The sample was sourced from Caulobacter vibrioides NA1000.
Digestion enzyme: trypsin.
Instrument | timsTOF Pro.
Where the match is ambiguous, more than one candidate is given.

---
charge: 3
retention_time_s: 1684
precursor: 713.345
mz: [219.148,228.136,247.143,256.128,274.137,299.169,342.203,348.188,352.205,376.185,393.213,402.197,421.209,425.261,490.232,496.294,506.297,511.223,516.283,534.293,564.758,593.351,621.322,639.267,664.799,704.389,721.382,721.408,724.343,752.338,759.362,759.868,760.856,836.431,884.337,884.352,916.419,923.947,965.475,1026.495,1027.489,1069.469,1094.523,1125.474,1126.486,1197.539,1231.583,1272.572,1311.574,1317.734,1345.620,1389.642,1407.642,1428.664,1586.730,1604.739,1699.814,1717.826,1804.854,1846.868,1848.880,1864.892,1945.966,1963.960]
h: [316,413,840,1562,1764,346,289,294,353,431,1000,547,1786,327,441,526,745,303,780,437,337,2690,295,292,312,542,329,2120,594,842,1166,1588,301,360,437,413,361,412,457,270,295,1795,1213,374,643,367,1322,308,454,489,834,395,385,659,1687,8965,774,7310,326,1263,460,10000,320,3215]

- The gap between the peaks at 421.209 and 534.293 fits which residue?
  The residue matching the gap of 113.084 is leucine or isoleucine (L/I), residue mass 113.084.

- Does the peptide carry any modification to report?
  No modification to report.

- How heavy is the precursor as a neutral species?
  The expression (m/z − 1.00728) × 3 evaluates to 2137.013 Da.

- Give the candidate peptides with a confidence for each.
  SSVFLSATNHEEDQPAHLR, 99%

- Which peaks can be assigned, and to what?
  int VF-CO (219.148); int VF (247.143); b3-H2O (256.128); b3 (274.137); a4 (393.213); b4 (421.209); y3 (425.261); y4 (496.294); a5 (506.297); b5-H2O (516.283); b5 (534.293); y5 (593.351); b6 (621.322); y11-NH3++ (664.799); y6-NH3 (704.389); y6 (721.408); y13++ (759.362); y13++ 13C (759.868); y7 (836.431); y16-H2O++ (923.947); y8 (965.475); b10-H2O (1026.495); b10-NH3 (1027.489); y9 (1094.523); y10 (1231.583); y11 (1345.620); y12-H2O (1428.664); y14-H2O (1586.730); y14 (1604.739); y15-H2O (1699.814); y15 (1717.826); y16-H2O (1846.868); y16 (1864.892); y17-H2O (1945.966); y17 (1963.960)

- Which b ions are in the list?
  b3, b4, b5 and b6.